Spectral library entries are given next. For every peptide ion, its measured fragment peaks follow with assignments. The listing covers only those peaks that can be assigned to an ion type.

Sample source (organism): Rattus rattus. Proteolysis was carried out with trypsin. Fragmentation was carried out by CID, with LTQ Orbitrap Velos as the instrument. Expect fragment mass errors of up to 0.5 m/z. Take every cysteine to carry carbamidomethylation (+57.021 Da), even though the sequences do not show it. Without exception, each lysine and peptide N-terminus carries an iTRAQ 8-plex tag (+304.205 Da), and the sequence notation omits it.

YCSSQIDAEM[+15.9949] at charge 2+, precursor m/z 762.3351
295.18 ... 141 (y2);
366.26 ... 104 (y3);
468.42 ... 239 (b1);
481.15 ... 483 (y4);
594.36 ... 260 (y5);
628.43 ... 298 (b2);
715.50 ... 128 (b3);
802.42 ... 224 (b4);
896.50 ... 122 (y8);
930.55 ... 324 (b5);
1043.44 ... 759 (b6);
1056.57 ... 241 (y9);
1158.68 ... 348 (b7);
1229.68 ... 338 (b8);
1358.74 ... 999 (b9)
Confidence: 0.99

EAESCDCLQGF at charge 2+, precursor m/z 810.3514
333.21 ... 146 (y3-H2O);
351.21 ... 232 (y3);
434.31 ... 844 (b1);
435.32 ... 68 (b1 13C);
464.26 ... 67 (y4);
505.31 ... 316 (b2);
506.25 ... 62 (b2 13C);
634.40 ... 999 (b3);
635.46 ... 388 (b3 13C);
721.45 ... 301 (b4);
722.46 ... 79 (b4 13C);
739.48 ... 110 (y6);
863.41 ... 81 (b5-H2O);
881.50 ... 406 (b5);
899.43 ... 65 (y7);
969.37 ... 57 (y8-NH3);
986.47 ... 276 (y8);
987.48 ... 119 (y8 13C);
996.52 ... 245 (b6);
997.51 ... 102 (b6 13C);
1115.44 ... 100 (y9);
1156.53 ... 674 (b7);
1157.48 ... 228 (b7 13C);
1186.51 ... 202 (y10);
1187.55 ... 95 (y10 13C);
1251.63 ... 75 (b8-H2O);
1269.59 ... 470 (b8);
1270.54 ... 201 (b8 13C);
1397.65 ... 65 (b9)
Confidence: 0.99

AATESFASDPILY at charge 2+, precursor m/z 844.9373
295.24 ... 542 (y2);
376.38 ... 70 (b1);
377.28 ... 18 (b1 13C);
447.47 ... 65 (b2);
505.29 ... 252 (y4);
506.31 ... 93 (y4 13C);
548.39 ... 29 (b3);
620.35 ... 76 (y5);
621.46 ... 21 (y5 13C);
677.45 ... 112 (b4);
707.40 ... 81 (y6);
708.49 ... 43 (y6 13C);
764.52 ... 90 (b5);
765.48 ... 27 (b5 13C);
778.49 ... 145 (y7);
779.53 ... 55 (y7 13C);
893.54 ... 42 (b6-H2O);
911.56 ... 283 (b6);
912.62 ... 61 (b6 13C);
925.51 ... 41 (y8);
982.62 ... 386 (b7);
983.60 ... 99 (b7 13C);
1012.64 ... 25 (y9);
1051.62 ... 60 (b8-H2O);
1069.55 ... 238 (b8);
1070.69 ... 77 (b8 13C);
1166.67 ... 110 (b9-H2O);
1167.58 ... 44 (b9-H2O 13C);
1184.65 ... 999 (b9);
1185.66 ... 475 (b9 13C);
1313.70 ... 18 (y12);
1394.77 ... 183 (b11);
1395.80 ... 101 (b11 13C)
Confidence: 0.99